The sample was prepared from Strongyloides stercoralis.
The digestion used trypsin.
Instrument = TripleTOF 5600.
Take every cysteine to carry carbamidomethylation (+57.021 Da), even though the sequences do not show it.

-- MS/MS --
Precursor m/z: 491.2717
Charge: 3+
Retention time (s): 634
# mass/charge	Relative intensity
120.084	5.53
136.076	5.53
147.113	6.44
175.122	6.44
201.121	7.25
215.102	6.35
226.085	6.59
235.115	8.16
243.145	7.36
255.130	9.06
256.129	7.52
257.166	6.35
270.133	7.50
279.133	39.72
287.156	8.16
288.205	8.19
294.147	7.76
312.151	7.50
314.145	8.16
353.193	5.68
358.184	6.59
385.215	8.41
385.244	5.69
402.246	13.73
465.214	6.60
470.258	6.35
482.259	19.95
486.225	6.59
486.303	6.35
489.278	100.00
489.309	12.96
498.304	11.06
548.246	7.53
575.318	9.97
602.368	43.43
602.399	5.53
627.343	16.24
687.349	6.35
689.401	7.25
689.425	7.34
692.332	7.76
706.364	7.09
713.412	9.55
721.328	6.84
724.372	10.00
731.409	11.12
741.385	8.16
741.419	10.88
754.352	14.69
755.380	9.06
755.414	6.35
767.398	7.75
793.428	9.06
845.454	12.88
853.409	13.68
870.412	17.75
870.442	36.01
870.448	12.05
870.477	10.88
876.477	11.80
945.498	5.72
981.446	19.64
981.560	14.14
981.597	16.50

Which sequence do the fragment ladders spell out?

Given a precursor m/z of 491.2717 and a charge of 3+, the neutral mass equals 1470.793 Da.

y ions in order from the C-terminus, measured from water plus a proton (19.018):
y1 175.122: +156.104 = R
y2 288.205: +113.083 = L/I
y3 402.246: +114.041 = N
y4 489.278: +87.032 = S
y5 602.368: +113.090 = L/I
y6 731.409: +129.041 = E
y7 845.454: +114.045 = N
Difference between MH+ and the last y ion: 626.35 = a gap of unknown composition

We read the b series from the N-terminus, starting from a proton (1.007):
b2 257.166: +256.159 = a mass that would fit K + Q
b3 385.215: +128.049 = Q
b4 498.304: +113.089 = L/I
b5 627.343: +129.039 = E
b6 741.385: +114.042 = N
b7 870.442: +129.057 = E

What the steps support is [gap 256.159]QLENELSNLR; they leave the rest open. L stands for leucine or isoleucine, which have the same mass.

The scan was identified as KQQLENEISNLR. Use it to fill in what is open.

256.159 = KQ (calculated 256.154)
Calculated mass 1470.779 Da; observed 1470.793 Da.

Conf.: near certain, 99%
Assigned peaks:
  175.122 y1
  257.166 b2
  288.205 y2
  385.215 b3
  402.246 y3
  486.225 int LENE
  489.278 y4
  498.304 b4
  602.368 y5
  627.343 b5
  713.412 y6-H2O
  724.372 b6-NH3
  731.409 y6
  741.385 b6
  845.454 y7
  853.409 b7-NH3
  870.442 b7